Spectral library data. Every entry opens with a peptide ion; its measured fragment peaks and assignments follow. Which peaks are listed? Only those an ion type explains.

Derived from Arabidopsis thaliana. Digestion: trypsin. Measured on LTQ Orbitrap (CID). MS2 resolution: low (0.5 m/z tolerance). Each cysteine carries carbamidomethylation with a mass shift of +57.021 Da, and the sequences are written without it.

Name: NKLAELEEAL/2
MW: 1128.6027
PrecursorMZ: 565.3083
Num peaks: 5
215.2 9 a2
243.2 27 b2
427.3 3 b4
651.5 2 b6-H2O
887.5 100 y8
Reliability: high, 95%